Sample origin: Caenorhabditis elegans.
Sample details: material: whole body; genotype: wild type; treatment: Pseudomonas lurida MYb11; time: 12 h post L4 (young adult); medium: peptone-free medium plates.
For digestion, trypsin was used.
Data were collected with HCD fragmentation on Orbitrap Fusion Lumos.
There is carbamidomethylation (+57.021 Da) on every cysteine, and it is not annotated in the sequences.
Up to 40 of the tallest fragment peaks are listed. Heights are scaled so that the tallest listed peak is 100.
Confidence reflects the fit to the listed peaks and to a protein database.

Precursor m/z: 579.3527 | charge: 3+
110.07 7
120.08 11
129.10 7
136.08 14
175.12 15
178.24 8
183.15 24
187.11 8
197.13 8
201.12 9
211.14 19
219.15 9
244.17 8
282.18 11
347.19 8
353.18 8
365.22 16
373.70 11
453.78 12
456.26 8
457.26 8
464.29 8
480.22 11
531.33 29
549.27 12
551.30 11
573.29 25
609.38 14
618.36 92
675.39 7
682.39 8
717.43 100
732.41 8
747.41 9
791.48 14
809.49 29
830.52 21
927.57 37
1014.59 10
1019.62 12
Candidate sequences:
1. AQKPALLSPIVSGSVLR [firm, 99%]
Modifications: none
Chemical formula: C78H138N22O22
Calculated mass: 1735.0356 Da
Bonds covered: 9 of 16
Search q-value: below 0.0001
Protein: SAP domain-containing ribonucleoprotein (ccar-1, A0A0S4XR43)
Location: 324-340
Neutral mass: 1735.036 Da
Peaks accounted for: y1 +R at 175.12, y5 at 531.33, y6 +S at 618.36, y7 +V at 717.43, y8 +I at 830.52, y9 +P at 927.57, y9^2 at 464.29, y10 +S at 1014.59, b6 at 609.38, b8 +LS at 809.49, b9^2 +P at 453.78, b10 +I at 1019.62, b14^2 at 675.39, b8-H2O at 791.48, PI-CO internal at 183.15, VS internal at 187.11, LS internal at 201.12, PI internal at 211.14, PAL internal at 282.18